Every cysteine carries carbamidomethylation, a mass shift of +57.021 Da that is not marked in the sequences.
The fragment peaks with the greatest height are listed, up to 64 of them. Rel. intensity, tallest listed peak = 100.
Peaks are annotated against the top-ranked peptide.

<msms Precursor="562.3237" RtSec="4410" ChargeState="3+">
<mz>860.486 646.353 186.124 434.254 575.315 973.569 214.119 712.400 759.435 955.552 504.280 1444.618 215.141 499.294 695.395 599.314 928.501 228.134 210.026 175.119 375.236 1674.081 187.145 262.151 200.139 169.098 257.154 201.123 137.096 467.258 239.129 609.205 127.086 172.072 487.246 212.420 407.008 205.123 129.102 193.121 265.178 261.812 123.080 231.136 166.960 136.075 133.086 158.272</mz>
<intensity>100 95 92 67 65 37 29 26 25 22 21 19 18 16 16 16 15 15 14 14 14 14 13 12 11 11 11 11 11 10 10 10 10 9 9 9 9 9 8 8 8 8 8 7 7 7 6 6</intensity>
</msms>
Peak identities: y1+ 175.119 | a2+ 186.124 | int(LT-CO) 187.145 | int(LN-CO) 200.139 | int(SL) 201.123 | b2+ 214.119 | int(LT) 215.141 | int(LN) 228.134 | y2+ 262.151 | y3+ 375.236 | b5-H2O+ 467.258 | y4+ 504.280 | y5+ 575.315 | b6+ 599.314 | y6+ 646.353 | b7+ 712.400 | y7+ 759.435 | y8+ 860.486 | y9-H2O+ 955.552 | y9+ 973.569
Peptide call: NVASLNILTIAAELSR, very high
Chemical formula: C73H129N21O24
Cleavages seen: 11 of 15
Source protein: Dihydrolipoamide acetyltransferase component of pyruvate dehydrogenase complex (FUG_LOCUS257867, A0A2H3FVS0)
Protein positions: 369-384
Species: Gibberella zeae
Residues the ladder does not order: N1-V2, A3-N6

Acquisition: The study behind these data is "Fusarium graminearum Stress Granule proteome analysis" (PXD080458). In terms of species, the sample is from Fusarium graminearum. Experimental condition: extract: stress granule-enriched fraction. Peptides were generated by digestion with trypsin. Instrument of acquisition: Q Exactive.